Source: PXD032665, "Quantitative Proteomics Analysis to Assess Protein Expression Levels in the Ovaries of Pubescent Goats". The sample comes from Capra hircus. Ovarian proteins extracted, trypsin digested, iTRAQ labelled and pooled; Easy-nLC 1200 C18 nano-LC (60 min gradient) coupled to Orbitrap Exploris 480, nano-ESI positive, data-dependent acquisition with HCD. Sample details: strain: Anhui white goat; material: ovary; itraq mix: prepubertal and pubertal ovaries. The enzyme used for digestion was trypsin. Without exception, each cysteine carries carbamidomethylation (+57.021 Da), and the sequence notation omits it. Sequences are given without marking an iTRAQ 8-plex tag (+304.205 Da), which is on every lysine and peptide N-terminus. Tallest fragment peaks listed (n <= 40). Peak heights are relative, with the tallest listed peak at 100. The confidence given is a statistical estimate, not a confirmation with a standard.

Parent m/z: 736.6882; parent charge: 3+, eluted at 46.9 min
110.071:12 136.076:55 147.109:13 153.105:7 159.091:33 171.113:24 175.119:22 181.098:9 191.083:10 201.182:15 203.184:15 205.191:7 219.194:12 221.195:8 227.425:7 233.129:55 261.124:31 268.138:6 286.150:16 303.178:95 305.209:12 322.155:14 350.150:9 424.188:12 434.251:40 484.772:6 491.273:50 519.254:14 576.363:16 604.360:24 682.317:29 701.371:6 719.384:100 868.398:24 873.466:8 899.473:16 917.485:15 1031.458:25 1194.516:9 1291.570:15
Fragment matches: y1 +R at 175.119, y2 +Q at 303.178, y4 +TD at 519.254, y5 +Y at 682.317, y6 +W at 868.398, y7 +Y at 1031.458, y8 +Y at 1194.516, y9 +P at 1291.570, b1 +E at 434.251, b2 +G at 491.273, b3 +I at 604.360, b4 +D at 719.384, b6 +PT at 917.485, y2-NH3 at 286.150, b4-H2O at 701.371, b6-H2O at 899.473, a3 at 576.363, int GI at 171.113, int PY-CO at 233.129, int PY at 261.124, int YW-CO at 322.155, int YW at 350.150, int PYY at 424.188, Y immonium at 136.076, W immonium at 159.091
Leading candidate: EGIDPTPYYWYTDQR (0.99)
Formula: C95[13C]7H142N23[15N]O31
Calculated mass: 2207.0478 Da
Precursor error: -2.3 ppm
Matched intensity: 84%
Protein's organism: Capra hircus
Residues the ladder does not order: P5-T6, T12-D13